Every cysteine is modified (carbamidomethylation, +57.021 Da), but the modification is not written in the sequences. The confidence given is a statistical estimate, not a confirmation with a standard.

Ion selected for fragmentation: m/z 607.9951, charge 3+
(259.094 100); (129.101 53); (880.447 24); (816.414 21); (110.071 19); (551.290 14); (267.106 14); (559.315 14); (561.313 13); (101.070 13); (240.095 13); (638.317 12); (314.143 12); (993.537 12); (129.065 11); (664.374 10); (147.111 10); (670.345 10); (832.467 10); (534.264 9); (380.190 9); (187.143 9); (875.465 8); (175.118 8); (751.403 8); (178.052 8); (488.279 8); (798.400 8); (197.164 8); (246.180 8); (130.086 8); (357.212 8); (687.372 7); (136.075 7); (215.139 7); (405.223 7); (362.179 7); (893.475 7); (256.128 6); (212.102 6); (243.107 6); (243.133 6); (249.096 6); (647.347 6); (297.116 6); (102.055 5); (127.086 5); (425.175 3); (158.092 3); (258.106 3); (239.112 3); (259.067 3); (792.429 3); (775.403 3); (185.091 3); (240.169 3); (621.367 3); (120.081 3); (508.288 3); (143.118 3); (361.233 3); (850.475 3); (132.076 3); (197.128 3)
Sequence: K[Carbamyl]IHEIQTIEQANQVK
Chance of being right: 40%
Close rivals: [Carbamyl]-KIHEIQTIEQANQVK [40%]
Fragment assignments for the first candidate:
  147.111 y1
  246.180 y2
  488.279 y4
  559.315 y5
  687.372 y6
  816.414 y7
  551.290 b4
  664.374 b5
  792.429 b6
  893.475 b7
  129.101 y1-H2O
  130.086 y1-NH3
  357.212 y3-NH3
  670.345 y6-NH3
  798.400 y7-H2O
  405.223 b3-NH3
  534.264 b4-NH3
  647.347 b5-NH3
  775.403 b6-NH3
  875.465 b7-H2O
  314.143 int QAN
  362.179 int IHE-H2O
  380.190 int IHE
  101.070 imm. Q
  102.055 imm. E
  110.071 imm. H

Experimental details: Source organism: Streptomyces coelicolor A3(2). Sample details: strain: A3(2); material: 70S ribosome fraction; genotype: wild type; treatment: untreated. The protease used was trypsin. Mass spectrometer: Q Exactive. Fragmentation method: HCD.